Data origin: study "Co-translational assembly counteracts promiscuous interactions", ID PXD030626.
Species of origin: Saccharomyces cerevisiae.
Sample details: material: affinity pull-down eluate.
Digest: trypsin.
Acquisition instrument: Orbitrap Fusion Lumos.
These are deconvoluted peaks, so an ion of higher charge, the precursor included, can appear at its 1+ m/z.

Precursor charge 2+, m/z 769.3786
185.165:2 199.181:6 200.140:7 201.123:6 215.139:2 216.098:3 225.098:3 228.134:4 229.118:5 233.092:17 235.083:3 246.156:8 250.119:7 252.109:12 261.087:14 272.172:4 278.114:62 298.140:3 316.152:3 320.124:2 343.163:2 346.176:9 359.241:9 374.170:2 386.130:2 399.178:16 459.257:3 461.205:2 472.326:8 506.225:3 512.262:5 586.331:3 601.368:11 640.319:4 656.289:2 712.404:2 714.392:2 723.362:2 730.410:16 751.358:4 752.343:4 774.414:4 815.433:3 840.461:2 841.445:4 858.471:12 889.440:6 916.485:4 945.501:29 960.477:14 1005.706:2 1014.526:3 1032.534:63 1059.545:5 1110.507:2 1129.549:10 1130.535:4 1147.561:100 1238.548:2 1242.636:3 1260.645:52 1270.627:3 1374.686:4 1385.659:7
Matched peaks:
y2 +AR: 246.156
y3 +L: 359.241
y4 +L: 472.326
y5 +E: 601.368
y6 +E: 730.410
y7 +Q: 858.471
y8 +S: 945.501
y9 +S: 1032.534
y10 +D: 1147.561
y11 +I: 1260.645
y12 +N: 1374.686
b2 +YN: 278.114
b4 +ID: 506.225
y6-H2O: 712.404
y7-H2O: 840.461
y7-NH3: 841.445
y9-H2O: 1014.526
y10-H2O: 1129.549
y10-NH3: 1130.535
y11-H2O: 1242.636
b2-NH3: 261.087
b3-NH3: 374.170
a2: 250.119
internal-NI-CO: 200.140
internal-ID-CO: 201.123
internal-SQ: 216.098
internal-NI: 228.134
internal-ID: 229.118
internal-IDS-H2O: 298.140
internal-IDS: 316.152
internal-NID: 343.163
Proposed sequence: YNIDSSQEELLAR
Estimated confidence: 0.99
PTMs: none; Elemental formula: C65H104N18O25; Theoretical neutral mass: 1536.7420 Da; Error: +0.4 ppm; Matched intensity: 74%; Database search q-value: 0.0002; Protein: DNA polymerase alpha-binding protein (CTF4, Q01454); Precursor neutral mass: 1536.743 Da